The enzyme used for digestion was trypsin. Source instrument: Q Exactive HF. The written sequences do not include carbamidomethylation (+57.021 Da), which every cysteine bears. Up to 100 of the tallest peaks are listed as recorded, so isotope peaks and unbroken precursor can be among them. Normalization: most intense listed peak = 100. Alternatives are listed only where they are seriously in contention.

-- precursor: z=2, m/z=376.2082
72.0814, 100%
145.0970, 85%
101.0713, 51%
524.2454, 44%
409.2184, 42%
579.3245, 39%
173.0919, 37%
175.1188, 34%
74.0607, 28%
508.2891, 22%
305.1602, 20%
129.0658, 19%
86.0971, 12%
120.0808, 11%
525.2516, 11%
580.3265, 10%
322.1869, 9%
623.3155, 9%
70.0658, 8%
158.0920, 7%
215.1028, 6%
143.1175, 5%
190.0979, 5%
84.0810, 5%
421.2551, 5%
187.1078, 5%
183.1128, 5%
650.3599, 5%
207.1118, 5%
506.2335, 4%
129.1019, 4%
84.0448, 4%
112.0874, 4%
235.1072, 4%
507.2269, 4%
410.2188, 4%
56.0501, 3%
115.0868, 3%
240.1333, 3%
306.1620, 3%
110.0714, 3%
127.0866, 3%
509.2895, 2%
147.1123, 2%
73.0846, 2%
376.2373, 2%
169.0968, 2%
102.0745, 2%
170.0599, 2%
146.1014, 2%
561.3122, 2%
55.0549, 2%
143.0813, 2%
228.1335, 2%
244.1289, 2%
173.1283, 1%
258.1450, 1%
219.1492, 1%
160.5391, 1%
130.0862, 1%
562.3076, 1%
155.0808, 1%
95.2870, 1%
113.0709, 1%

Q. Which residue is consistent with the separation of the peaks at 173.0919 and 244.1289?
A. The residue mass of alanine (A) is 71.0371, which matches the gap of 71.0370.

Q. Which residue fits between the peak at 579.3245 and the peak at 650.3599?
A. The observed gap, 71.0354, agrees with the residue mass of alanine (A), 71.0371.

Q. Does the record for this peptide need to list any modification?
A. None to report.

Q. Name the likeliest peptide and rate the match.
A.
1. TAASVFR (high, 99%)

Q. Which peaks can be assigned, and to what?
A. imm V = 72.0814, imm V M+1 = 73.0846, a1 = 74.0607, imm R-NH3 = 112.0874, internal-AA-CO = 115.0868, imm F = 120.0808, internal-AA = 143.0813, a2 = 145.0970, a2 M+1 = 146.1014, b2-H2O = 155.0808, y1-NH3 = 158.0920, internal-SV-H2O = 169.0968, b2 = 173.0919, y1 = 175.1188, internal-SV = 187.1078, internal-ASV-H2O = 240.1333, b3 = 244.1289, internal-ASV = 258.1450, y2-NH3 = 305.1602, y2-NH3 M+1 = 306.1620, y2 = 322.1869, y3 = 421.2551, y4 = 508.2891, y4 M+1 = 509.2895, y5-H2O = 561.3122, y5 = 579.3245, y5 M+1 = 580.3265, y6 = 650.3599

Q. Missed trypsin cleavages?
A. The peptide contains none.

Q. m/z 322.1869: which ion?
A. The peak at m/z 322.1869 comes from y2, that is, the last 2 residues (FR), charge 1+.

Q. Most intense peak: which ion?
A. At m/z 72.0814: imm V, corresponding to the immonium ion of valine.

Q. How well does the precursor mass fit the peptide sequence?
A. The calculated m/z is 376.2085, so the error is -0.8 ppm.